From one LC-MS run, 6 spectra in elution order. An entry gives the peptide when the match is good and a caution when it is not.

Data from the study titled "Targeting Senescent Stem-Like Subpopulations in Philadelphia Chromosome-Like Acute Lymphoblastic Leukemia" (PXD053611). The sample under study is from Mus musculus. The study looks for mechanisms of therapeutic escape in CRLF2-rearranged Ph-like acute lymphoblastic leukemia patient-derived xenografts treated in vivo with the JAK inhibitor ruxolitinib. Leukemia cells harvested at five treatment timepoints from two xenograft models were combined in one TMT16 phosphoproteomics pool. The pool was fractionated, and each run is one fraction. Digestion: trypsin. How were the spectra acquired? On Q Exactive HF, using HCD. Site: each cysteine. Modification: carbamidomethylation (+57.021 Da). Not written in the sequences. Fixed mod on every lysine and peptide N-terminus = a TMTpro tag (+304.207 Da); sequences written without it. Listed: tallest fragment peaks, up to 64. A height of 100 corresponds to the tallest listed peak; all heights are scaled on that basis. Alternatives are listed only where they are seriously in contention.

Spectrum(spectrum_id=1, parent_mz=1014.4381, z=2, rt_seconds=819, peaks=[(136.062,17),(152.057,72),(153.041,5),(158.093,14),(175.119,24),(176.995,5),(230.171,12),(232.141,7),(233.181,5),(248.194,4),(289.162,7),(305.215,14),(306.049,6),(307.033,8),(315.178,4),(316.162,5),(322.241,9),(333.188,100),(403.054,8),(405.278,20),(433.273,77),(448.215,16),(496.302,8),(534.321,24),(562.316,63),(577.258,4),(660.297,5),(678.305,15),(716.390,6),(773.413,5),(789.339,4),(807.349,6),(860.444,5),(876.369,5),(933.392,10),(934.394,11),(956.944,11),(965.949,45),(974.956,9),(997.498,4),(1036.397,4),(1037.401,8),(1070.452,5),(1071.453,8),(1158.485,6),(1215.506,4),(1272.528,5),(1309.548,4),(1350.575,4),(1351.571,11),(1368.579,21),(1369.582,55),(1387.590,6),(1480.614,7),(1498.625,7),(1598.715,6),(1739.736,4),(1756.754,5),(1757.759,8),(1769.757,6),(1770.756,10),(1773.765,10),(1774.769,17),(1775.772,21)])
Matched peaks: 158.093 is y1-NH3; 175.119 is y1; 232.141 is y2; 305.215 is tag ion; 315.178 is y3-H2O; 316.162 is y3-NH3; 333.188 is y3; 405.278 is a2; 433.273 is b2; 534.321 is a3; 562.316 is b3; 1071.453 is y10; 1368.579 is y13-H3PO4
First choice: AGEIS(ph)DLS(ph)ANSGETGR [50%] or AGEIS(ph)DLSANS(ph)GETGR [20%] or something unlisted [30%]
The fragments leave the site open.

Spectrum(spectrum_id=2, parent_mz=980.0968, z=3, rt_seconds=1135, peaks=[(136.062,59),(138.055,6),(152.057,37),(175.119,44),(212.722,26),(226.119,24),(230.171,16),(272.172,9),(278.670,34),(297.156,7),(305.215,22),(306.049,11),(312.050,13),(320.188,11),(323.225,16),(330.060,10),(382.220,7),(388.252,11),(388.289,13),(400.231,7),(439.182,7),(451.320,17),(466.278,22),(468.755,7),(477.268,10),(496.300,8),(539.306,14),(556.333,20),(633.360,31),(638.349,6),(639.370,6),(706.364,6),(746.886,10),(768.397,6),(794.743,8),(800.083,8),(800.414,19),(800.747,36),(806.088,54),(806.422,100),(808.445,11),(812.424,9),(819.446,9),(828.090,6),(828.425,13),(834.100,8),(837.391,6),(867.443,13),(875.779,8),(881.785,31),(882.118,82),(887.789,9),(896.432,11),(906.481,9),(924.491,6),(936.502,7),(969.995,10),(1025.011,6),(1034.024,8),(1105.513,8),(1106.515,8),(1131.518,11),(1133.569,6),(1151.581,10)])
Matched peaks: no ion series assigned
First choice: no confident match

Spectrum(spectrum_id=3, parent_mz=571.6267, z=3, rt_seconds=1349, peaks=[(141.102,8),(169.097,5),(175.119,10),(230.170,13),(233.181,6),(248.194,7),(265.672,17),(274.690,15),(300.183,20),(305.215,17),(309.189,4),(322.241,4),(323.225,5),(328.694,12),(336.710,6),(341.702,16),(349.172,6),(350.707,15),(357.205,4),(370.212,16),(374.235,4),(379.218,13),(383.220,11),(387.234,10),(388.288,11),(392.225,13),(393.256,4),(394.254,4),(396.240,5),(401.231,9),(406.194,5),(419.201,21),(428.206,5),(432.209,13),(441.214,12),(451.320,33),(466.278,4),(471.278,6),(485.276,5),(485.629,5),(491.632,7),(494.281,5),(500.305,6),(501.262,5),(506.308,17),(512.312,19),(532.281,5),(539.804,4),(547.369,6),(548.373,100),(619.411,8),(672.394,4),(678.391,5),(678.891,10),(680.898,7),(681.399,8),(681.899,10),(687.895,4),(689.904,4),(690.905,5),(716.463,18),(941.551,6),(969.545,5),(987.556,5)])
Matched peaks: 265.672 is b2-H3PO4²⁺; 274.690 is y2²⁺; 305.215 is tag ion; 309.189 is b3-H3PO4²⁺; 349.172 is b3-H2O²⁺; 451.320 is y1; 548.373 is y2; 619.411 is y3; 716.463 is y4
First choice: S(ph)RSTT(ph)PAPK [55%] or S(ph)RS(ph)TTPAPK [30%] or S(ph)RST(ph)TPAPK [10%]
The fragments leave the site open.
Source protein: Serine/arginine repetitive matrix protein 2 (Srrm2, Q8BTI8)

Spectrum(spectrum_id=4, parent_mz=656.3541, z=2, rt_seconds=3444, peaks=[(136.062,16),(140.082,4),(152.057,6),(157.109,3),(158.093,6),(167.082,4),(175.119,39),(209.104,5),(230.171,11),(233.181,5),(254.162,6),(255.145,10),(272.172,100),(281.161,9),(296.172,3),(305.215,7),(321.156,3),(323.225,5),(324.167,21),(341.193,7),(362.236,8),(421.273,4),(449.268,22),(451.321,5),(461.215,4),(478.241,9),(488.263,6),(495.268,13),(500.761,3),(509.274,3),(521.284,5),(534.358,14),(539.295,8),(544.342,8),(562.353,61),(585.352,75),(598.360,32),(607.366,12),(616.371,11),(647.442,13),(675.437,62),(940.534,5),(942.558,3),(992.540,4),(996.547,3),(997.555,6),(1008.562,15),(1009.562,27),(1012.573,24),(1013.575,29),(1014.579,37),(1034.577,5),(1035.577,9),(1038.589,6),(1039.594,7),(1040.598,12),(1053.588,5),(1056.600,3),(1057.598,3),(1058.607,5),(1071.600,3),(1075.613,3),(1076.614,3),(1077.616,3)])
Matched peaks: 157.109 is y1-H2O; 158.093 is y1-NH3; 175.119 is y1; 254.162 is y2-H2O; 255.145 is y2-NH3; 272.172 is y2; 305.215 is tag ion; 341.193 is y3-H3PO4; 362.236 is b1; 421.273 is a2; 449.268 is b2; 534.358 is a3; 539.295 is y5-H3PO4; 544.342 is b3-H2O; 562.353 is b3; 607.366 is p-H3PO4²⁺; 647.442 is a4; 675.437 is b4; 942.558 is b7-H3PO4
First choice: GSLLPTS(ph)PR [85%] or something unlisted [15%]
Intensity explained: 45% | Cleavages seen: 6 of 8 | Source protein: Bromodomain-containing protein 8 (Brd8, Q8R3B7)

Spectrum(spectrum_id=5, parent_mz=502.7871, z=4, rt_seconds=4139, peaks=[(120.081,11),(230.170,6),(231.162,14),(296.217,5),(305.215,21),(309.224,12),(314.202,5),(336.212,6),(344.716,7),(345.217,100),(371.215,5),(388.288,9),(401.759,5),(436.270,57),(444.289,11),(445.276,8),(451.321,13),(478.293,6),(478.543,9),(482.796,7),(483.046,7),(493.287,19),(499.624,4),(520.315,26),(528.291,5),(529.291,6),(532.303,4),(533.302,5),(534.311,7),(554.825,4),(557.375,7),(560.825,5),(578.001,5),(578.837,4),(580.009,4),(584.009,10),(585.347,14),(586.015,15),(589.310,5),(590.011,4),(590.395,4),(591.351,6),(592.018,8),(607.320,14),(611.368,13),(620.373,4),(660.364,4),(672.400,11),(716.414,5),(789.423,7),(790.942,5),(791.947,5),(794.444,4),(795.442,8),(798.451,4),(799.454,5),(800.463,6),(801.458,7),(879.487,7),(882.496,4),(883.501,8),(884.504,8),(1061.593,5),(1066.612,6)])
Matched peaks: 120.081 is imm(F); 231.162 is b1²⁺; 305.215 is tag ion; 336.212 is b3-H2O²⁺; 345.217 is b3²⁺; 401.759 is b4²⁺; 436.270 is b5-H3PO4²⁺; 451.321 is y1; 478.293 is p-H3PO4⁴⁺; 478.543 is p-H3PO4⁴⁺ 13C; 520.315 is y6²⁺; 554.825 is y7-H3PO4²⁺; 557.375 is b2-NH3; 578.837 is b8-H3PO4²⁺; 589.310 is int. PSTFR; 590.395 is y2-NH3; 611.368 is y8-H3PO4²⁺; 672.400 is b3-NH3
First choice: RIDIS(ph)PSTFRK [99%]
Intensity explained: 50% | Cleavages seen: 5 of 10 | Source protein: Thyroid hormone receptor-associated protein 3 (Thrap3, Q569Z6)

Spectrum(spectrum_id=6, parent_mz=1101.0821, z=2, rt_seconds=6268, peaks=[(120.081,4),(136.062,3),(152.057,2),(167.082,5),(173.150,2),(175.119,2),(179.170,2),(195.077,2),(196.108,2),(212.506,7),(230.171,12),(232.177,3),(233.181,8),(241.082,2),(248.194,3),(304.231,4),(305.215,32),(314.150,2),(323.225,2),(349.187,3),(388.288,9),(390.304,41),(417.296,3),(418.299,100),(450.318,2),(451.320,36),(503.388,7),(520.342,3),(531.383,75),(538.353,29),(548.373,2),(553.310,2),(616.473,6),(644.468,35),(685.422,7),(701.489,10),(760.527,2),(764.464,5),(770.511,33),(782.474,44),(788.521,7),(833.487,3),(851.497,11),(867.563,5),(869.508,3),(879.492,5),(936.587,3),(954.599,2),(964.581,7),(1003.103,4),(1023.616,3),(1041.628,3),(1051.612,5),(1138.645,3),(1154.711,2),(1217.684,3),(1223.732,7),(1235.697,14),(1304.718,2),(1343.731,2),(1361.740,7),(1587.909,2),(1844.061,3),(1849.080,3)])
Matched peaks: 120.081 is imm(F); 305.215 is tag ion; 390.304 is a1; 418.299 is b1; 451.320 is y1; 503.388 is a2; 520.342 is y2-H2O; 531.383 is b2; 538.353 is y2; 616.473 is a3; 644.468 is b3; 685.422 is y3; 701.489 is b4; 764.464 is y4-H2O; 770.511 is b5-H3PO4; 782.474 is y4; 851.497 is y5-H3PO4; 867.563 is b6-H3PO4; 954.599 is b7-H3PO4; 964.581 is y6-H3PO4; 1041.628 is b8-H3PO4; 1051.612 is y7-H3PO4; 1138.645 is y8-H3PO4; 1154.711 is b9-H3PO4; 1235.697 is y9-H3PO4
First choice: LLLGS(ph)PSSLS(ph)PFSK [98%]
Intensity explained: 78% | Cleavages seen: 8 of 13 | Source protein: BCL11 transcription factor A (Bcl11a, Q9QYE3)